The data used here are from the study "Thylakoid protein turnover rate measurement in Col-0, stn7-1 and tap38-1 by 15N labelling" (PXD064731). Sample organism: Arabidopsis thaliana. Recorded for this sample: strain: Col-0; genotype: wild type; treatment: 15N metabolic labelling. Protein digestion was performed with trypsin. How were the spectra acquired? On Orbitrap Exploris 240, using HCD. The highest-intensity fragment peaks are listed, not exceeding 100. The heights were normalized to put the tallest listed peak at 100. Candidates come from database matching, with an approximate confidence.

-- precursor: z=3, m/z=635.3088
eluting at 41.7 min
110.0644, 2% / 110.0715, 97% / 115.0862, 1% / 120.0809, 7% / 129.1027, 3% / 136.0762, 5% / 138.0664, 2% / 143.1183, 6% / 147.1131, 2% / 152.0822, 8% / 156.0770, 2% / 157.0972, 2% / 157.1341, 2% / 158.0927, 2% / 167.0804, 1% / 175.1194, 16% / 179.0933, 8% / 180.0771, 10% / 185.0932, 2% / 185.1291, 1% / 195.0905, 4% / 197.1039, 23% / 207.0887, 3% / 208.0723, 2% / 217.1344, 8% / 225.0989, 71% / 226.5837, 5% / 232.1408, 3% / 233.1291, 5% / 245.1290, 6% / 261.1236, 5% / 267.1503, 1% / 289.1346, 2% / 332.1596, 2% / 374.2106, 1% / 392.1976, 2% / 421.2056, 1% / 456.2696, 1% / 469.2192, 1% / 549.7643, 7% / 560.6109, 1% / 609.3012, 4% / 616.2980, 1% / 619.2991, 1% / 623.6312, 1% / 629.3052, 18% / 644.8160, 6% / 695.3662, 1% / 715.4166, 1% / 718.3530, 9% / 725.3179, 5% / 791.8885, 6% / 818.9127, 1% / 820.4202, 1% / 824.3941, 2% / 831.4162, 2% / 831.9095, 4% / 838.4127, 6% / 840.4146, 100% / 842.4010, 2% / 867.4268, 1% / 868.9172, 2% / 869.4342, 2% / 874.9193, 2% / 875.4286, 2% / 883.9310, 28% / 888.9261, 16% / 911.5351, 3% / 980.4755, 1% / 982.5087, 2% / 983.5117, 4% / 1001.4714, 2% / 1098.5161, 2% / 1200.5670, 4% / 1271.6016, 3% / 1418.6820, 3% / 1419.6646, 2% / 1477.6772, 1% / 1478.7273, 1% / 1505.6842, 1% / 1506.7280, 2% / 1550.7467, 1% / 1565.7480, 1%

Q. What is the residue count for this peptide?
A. It has 15 residues.

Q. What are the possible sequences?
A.
1. HSPFFAGYRPQFYMR: 0.99

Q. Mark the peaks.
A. 110.0715 imm H; 120.0809 imm F; 136.0762 imm Y; 157.0972 int. SP-28; 158.0927 y(1)-17; 167.0804 int. SP-18; 175.1194 y(1); 185.0932 int. SP; 197.1039 a(2); 207.0887 b(2)-18; 217.1344 int. PF-28; 225.0989 b(2); 245.1290 int. PF; 289.1346 y(2)-17; 332.1596 int. SPF; 392.1976 int. PFF; 421.2056 y(6)^2+; 469.2192 b(4); 560.6109 y(13)^3+; 609.3012 y(9)^2+; 629.3052 prec-18^3+; 644.8160 b(11)^2+; 718.3530 b(12)^2+; 791.8885 y(12)^2+; 831.9095 y(13)-17^2+; 840.4146 y(13)^2+; 874.9193 y(14)-18^2+; 875.4286 y(14)-18^2+ isotope; 883.9310 y(14)^2+; 980.4755 y(7)-17; 1200.5670 y(9)-17; 1271.6016 b(11)-17; 1418.6820 b(12)-17; 1565.7480 y(12)-17